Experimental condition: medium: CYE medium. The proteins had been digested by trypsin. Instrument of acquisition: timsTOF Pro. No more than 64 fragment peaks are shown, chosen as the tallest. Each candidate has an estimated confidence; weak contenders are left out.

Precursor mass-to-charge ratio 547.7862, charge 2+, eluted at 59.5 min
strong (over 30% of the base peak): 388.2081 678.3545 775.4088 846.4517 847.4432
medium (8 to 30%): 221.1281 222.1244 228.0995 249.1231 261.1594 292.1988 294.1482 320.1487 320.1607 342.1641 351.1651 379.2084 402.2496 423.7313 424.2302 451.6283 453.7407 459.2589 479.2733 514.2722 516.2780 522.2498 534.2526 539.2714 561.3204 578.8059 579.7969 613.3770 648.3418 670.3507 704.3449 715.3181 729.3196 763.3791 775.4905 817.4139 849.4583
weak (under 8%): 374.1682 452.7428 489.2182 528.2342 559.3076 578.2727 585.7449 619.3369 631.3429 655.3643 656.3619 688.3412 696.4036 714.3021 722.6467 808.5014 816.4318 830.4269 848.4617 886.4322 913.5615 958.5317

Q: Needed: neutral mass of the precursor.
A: Neutral mass: 1093.558 Da; formula: (m/z − 1.00728) × 2.

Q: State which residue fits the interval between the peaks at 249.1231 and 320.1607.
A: Measured gap 71.0376 versus residue mass 71.0371: a match to alanine (A).

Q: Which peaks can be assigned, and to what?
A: 402.2496: y3; 678.3545: y5; 775.4088: y6; 388.2081: y6^2; 846.4517: y7; 423.7313: y7^2; 249.1231: b2; 320.1607: b3; 379.2084: y6-H2O^2; 221.1281: a2; 539.2714: p-NH3^2; 261.1594: FL internal; 374.1682: PEF internal; 424.2302: y7^2 M+1

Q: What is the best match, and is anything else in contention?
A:
1) TFAPEFLNR - 95%

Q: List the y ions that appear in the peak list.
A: y3, y5, y6 and y7.